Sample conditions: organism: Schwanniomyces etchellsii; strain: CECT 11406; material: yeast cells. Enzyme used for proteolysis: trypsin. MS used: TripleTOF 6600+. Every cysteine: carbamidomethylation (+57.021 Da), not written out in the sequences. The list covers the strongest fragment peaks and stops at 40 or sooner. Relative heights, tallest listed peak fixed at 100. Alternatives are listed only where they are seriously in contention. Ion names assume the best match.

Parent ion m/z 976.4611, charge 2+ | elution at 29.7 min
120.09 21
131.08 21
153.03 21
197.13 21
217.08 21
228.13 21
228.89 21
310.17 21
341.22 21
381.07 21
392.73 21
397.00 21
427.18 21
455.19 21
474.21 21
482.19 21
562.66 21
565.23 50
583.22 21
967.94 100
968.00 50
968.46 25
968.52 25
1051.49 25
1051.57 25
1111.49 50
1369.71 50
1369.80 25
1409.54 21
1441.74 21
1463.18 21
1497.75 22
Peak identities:
- y2 +YK, 310.17
- y13, 1369.71
- y15 +GA, 1497.75
- b6, 583.22
- b11, 1111.49
- b6-18, 565.23
- precursor-17(2+), 967.94
Top hit: EHGMGAIMNGIAAFGANYK - 0.60
Precursor neutral mass: 1950.908 Da